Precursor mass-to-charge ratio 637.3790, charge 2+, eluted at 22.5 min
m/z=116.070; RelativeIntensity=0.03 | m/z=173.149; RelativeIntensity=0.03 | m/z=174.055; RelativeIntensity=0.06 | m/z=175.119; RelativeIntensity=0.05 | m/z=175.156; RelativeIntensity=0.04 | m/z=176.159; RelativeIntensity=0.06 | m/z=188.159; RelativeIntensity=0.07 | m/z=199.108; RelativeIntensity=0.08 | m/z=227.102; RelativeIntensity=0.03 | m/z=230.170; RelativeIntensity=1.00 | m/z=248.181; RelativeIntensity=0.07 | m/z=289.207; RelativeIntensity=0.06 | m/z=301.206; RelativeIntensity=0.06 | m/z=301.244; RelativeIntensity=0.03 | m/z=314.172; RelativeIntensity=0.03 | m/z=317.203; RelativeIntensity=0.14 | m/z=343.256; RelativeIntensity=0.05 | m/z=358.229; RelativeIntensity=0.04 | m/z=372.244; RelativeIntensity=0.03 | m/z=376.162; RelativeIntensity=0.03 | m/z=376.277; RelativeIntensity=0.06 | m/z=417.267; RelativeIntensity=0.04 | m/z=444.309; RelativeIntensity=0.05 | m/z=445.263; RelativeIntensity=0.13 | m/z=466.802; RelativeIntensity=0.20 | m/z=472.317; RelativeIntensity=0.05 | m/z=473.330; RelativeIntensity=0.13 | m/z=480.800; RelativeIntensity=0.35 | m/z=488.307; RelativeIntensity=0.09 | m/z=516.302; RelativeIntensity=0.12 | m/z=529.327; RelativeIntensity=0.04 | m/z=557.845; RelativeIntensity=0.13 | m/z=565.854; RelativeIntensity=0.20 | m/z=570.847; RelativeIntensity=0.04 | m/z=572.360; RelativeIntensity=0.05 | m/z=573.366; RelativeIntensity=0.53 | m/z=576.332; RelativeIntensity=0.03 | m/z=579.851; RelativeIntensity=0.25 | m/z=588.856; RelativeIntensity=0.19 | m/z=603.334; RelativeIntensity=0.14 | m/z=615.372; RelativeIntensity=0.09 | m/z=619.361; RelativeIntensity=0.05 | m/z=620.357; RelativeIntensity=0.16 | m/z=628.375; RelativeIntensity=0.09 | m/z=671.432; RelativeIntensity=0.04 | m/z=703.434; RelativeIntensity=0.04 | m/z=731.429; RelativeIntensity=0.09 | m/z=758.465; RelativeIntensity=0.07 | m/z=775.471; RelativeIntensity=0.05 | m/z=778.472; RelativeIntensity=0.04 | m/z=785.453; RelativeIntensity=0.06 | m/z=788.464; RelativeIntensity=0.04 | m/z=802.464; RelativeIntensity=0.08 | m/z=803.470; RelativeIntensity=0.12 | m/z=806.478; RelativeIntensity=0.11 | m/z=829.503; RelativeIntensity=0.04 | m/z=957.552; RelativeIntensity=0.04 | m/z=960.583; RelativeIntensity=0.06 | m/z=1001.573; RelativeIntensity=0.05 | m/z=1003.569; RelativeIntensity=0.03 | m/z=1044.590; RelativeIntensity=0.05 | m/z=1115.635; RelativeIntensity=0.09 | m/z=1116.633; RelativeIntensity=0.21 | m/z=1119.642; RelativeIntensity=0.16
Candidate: [TMT6plex]-SQASK[TMT6plex]PTP
Certainty: 99%
Chemical formula: C50[13C]8H98N12[15N]2O17; Theoretical neutral mass: 1272.7443 Da; Matched intensity: 43%; Bonds covered: 7 of 7; Organism: Mus musculus; Measured neutral mass: 1272.743 Da
Annotated peaks:
m/z=116.070; RelativeIntensity=0.03; ann=y1 | m/z=173.149; RelativeIntensity=0.03; ann=? | m/z=174.055; RelativeIntensity=0.06; ann=? | m/z=175.119; RelativeIntensity=0.05; ann=? | m/z=175.156; RelativeIntensity=0.04; ann=? | m/z=176.159; RelativeIntensity=0.06; ann=? | m/z=188.159; RelativeIntensity=0.07; ann=? | m/z=199.108; RelativeIntensity=0.08; ann=y2-H2O | m/z=227.102; RelativeIntensity=0.03; ann=? | m/z=230.170; RelativeIntensity=1.00; ann=cleaved tag | m/z=248.181; RelativeIntensity=0.07; ann=? | m/z=289.207; RelativeIntensity=0.06; ann=a1 | m/z=301.206; RelativeIntensity=0.06; ann=? | m/z=301.244; RelativeIntensity=0.03; ann=? | m/z=314.172; RelativeIntensity=0.03; ann=y3 | m/z=317.203; RelativeIntensity=0.14; ann=b1 | m/z=343.256; RelativeIntensity=0.05; ann=? | m/z=358.229; RelativeIntensity=0.04; ann=? | m/z=372.244; RelativeIntensity=0.03; ann=? | m/z=376.162; RelativeIntensity=0.03; ann=? | m/z=376.277; RelativeIntensity=0.06; ann=? | m/z=417.267; RelativeIntensity=0.04; ann=a2 | m/z=444.309; RelativeIntensity=0.05; ann=? | m/z=445.263; RelativeIntensity=0.13; ann=b2 | m/z=466.802; RelativeIntensity=0.20; ann=? | m/z=472.317; RelativeIntensity=0.05; ann=? | m/z=473.330; RelativeIntensity=0.13; ann=? | m/z=480.800; RelativeIntensity=0.35; ann=b5(2+) | m/z=488.307; RelativeIntensity=0.09; ann=a3 | m/z=516.302; RelativeIntensity=0.12; ann=b3 | m/z=529.327; RelativeIntensity=0.04; ann=b6(2+) | m/z=557.845; RelativeIntensity=0.13; ann=? | m/z=565.854; RelativeIntensity=0.20; ann=? | m/z=570.847; RelativeIntensity=0.04; ann=b7-H2O(2+) | m/z=572.360; RelativeIntensity=0.05; ann=? | m/z=573.366; RelativeIntensity=0.53; ann=? | m/z=576.332; RelativeIntensity=0.03; ann=? | m/z=579.851; RelativeIntensity=0.25; ann=b7(2+) | m/z=588.856; RelativeIntensity=0.19; ann=? | m/z=603.334; RelativeIntensity=0.14; ann=b4 | m/z=615.372; RelativeIntensity=0.09; ann=? | m/z=619.361; RelativeIntensity=0.05; ann=? | m/z=620.357; RelativeIntensity=0.16; ann=? | m/z=628.375; RelativeIntensity=0.09; ann=parent-H2O(2+) | m/z=671.432; RelativeIntensity=0.04; ann=y4 | m/z=703.434; RelativeIntensity=0.04; ann=? | m/z=731.429; RelativeIntensity=0.09; ann=? | m/z=758.465; RelativeIntensity=0.07; ann=y5 | m/z=775.471; RelativeIntensity=0.05; ann=? | m/z=778.472; RelativeIntensity=0.04; ann=? | m/z=785.453; RelativeIntensity=0.06; ann=? | m/z=788.464; RelativeIntensity=0.04; ann=? | m/z=802.464; RelativeIntensity=0.08; ann=? | m/z=803.470; RelativeIntensity=0.12; ann=? | m/z=806.478; RelativeIntensity=0.11; ann=? | m/z=829.503; RelativeIntensity=0.04; ann=y6 | m/z=957.552; RelativeIntensity=0.04; ann=y7 | m/z=960.583; RelativeIntensity=0.06; ann=b5 | m/z=1001.573; RelativeIntensity=0.05; ann=? | m/z=1003.569; RelativeIntensity=0.03; ann=? | m/z=1044.590; RelativeIntensity=0.05; ann=? | m/z=1115.635; RelativeIntensity=0.09; ann=? | m/z=1116.633; RelativeIntensity=0.21; ann=? | m/z=1119.642; RelativeIntensity=0.16; ann=?

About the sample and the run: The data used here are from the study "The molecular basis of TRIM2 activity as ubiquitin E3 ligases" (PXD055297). Species in the dataset: Homo sapiens and Mus musculus. The sample: method: TMT isobaric labelling, high pH reversed-phase fractionation, nanoLC-MS/MS DDA; fraction: fraction 10. For digestion, trypsin was used. Fragment ions were generated by HCD.